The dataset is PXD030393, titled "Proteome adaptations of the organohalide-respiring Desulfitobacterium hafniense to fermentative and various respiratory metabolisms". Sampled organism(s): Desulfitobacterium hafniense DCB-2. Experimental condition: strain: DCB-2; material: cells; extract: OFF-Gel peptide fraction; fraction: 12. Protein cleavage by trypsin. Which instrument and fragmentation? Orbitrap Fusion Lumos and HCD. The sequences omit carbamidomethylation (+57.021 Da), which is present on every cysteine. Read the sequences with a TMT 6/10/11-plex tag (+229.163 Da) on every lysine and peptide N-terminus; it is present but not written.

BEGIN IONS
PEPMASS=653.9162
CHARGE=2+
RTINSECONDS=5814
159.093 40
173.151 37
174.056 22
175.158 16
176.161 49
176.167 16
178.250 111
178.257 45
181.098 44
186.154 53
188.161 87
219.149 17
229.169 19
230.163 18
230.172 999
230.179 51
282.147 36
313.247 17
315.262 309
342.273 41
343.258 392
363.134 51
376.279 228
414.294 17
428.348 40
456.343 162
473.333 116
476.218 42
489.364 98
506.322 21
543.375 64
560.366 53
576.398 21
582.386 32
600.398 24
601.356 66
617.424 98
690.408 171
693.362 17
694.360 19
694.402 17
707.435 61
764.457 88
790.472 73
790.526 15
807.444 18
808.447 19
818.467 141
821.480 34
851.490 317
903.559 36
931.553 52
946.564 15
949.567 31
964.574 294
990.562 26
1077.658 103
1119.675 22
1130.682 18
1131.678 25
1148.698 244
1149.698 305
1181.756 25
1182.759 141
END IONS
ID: IISGW(diox)LK
ID confidence: 0.90
Theoretical neutral mass: 1305.8062 Da
Intensity explained: 63%
Bonds covered: 6 of 6
Stretches of unproven order: none
Annotated peaks: 230.172 [tag ion] | 343.258 [b1] | 851.490 [y5] | 315.262 [a1] | 964.574 [y6] | 376.279 [y1] | 690.408 [y3-NH3] | 456.343 [b2] | 818.467 [b5] | 489.364 [y2] | 764.457 [y4] | 790.472 [a5] | 543.375 [b3] | 707.435 [y3] | 931.553 [b6] | 363.134 [SGW(diox) internal] | 476.218 [ISGW(diox) internal] | 159.093 [immonium W] | 428.348 [a2] | 903.559 [a6] | 582.386 [b4-H2O] | 600.398 [b4] | 946.564 [y6-H2O]